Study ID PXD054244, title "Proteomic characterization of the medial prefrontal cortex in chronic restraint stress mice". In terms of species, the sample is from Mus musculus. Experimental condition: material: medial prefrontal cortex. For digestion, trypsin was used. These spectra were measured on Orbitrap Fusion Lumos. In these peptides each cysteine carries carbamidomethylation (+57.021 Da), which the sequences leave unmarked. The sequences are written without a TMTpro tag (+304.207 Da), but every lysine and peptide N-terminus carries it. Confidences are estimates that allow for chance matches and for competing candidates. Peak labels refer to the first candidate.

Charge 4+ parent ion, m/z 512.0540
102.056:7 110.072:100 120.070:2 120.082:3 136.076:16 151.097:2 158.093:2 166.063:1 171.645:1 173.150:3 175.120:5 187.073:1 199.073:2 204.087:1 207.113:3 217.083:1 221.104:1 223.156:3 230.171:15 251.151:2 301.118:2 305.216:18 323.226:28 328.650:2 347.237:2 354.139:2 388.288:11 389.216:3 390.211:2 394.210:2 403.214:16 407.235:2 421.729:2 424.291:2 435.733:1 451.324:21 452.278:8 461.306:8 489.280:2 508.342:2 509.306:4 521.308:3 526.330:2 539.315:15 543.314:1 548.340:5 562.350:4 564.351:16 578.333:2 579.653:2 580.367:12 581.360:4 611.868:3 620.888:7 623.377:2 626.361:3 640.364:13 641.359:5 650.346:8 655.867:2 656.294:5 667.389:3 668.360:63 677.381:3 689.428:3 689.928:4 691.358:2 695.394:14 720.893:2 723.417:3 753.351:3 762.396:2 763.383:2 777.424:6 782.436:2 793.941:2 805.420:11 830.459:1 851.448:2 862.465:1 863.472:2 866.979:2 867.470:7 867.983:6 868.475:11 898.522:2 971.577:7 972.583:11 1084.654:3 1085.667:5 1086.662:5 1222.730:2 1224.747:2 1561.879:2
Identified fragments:
y1	451.324
y2	580.367
y3	695.394
y4++	564.351
y5++	620.888
y6++	689.428
b1	452.278
b2	539.315
b3	668.360
b4	805.420
b4++	403.214
b7+++	489.280
y2-H2O	562.350
y3-H2O	677.381
b2-H2O	521.308
b3-H2O	650.346
b4-H2O++	394.210
b6-NH3++	667.389
a1	424.291
a3	640.364
a4	777.424
internal SE-H2O	199.073
internal SE	217.083
internal HI-CO	223.156
internal HI	251.151
internal SEH	354.139
internal KD	548.340
imm E	102.056
imm H	110.072
imm F	120.082
cleaved tag	305.216
y6++ iso1	689.928
Best match: FSEHIKDEK (99%)
Elemental formula: C74[13C]21H152N16[15N]6O26
Theoretical neutral mass: 2044.1775 Da
Cleavages seen: 8 of 8
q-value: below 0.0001
Source protein: R3H domain-containing protein 2 (R3hdm2, Q80TM6)
Protein's organism: Mus musculus
Neutral mass: 2044.187 Da
Residues whose order the peaks leave open: none